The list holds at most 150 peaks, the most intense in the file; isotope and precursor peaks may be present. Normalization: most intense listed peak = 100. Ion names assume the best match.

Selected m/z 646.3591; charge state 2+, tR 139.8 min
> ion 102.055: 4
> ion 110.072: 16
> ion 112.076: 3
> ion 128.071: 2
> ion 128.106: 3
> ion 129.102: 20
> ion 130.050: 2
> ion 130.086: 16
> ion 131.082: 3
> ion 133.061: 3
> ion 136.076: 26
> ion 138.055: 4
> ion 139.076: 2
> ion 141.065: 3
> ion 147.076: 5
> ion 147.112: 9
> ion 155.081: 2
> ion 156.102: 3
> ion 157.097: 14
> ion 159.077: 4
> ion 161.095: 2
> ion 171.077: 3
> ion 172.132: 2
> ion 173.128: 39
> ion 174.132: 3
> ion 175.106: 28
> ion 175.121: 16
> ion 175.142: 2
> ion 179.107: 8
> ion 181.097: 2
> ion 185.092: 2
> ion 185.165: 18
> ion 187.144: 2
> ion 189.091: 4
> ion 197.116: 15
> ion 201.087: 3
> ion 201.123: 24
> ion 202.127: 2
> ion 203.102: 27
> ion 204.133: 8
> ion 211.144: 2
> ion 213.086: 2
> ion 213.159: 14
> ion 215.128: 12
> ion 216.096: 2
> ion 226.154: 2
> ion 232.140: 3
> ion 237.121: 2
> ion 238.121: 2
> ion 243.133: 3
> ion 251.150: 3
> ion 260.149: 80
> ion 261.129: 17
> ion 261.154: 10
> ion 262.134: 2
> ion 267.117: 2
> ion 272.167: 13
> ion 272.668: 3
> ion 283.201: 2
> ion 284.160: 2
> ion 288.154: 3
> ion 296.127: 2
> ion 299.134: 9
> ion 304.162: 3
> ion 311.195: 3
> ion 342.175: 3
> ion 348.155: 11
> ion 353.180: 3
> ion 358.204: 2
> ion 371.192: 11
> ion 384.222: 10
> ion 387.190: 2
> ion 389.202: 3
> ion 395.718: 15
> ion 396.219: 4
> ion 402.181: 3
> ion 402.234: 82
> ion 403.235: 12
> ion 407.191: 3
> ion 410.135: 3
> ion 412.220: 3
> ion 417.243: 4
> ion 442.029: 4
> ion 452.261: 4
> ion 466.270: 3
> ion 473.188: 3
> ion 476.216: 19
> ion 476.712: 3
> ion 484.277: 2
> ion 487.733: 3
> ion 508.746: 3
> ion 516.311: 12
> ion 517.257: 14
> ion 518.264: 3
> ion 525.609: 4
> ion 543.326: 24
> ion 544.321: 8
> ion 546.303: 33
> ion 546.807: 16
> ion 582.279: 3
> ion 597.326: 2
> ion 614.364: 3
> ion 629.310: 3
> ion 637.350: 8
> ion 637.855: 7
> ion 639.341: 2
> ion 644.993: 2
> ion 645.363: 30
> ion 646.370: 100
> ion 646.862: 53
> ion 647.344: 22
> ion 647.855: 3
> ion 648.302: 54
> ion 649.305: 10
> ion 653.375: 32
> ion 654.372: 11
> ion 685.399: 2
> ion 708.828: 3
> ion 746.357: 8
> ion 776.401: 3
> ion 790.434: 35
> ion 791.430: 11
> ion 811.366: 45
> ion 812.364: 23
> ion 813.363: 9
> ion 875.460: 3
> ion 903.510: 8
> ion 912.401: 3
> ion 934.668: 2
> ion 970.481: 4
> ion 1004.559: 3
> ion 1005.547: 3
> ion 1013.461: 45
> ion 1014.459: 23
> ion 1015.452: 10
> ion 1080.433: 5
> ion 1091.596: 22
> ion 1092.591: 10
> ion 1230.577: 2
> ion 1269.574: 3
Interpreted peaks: y1 175.121 | y2 304.162 | y3 417.243 | y4 516.311 | y5 653.375 | y6 790.434 | y6^2 395.718 | y7 903.510 | y7^2 452.261 | y8 1004.559 | y9 1091.596 | y9^2 546.303 | b2 201.123 | b3 288.154 | b4 389.202 | b6 639.341 | b7 776.401 | b8 875.460 | b4-H2O 371.192 | b5-H2O 484.277 | a2 173.128 | precursor-H2O^2 637.350 | immonium H 110.072 | a2 13C 174.132 | b2 13C 202.127 | y6^2 13C 396.219 | y9^2 13C 546.807 | precursor-H2O^2 13C 637.855 | y6 13C 791.430 | y9 13C 1092.591
Assignment: TVSTLHHVLQ(+0.98)R
Assignment confidence: confident
Modified residues: deamidation on Q10
Elemental formula: C56H94N18O17
Precursor mass error: -0.6 ppm
Residues whose order the peaks leave open: T1-V2

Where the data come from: Taxonomy: Homo sapiens. The sample: extract: multidrug inhibitor bead kinase enrichment; method: 2 m monolithic silica-C18 column, Q Exactive. The digest was prepared with trypsin. Precursor fragmentation: HCD.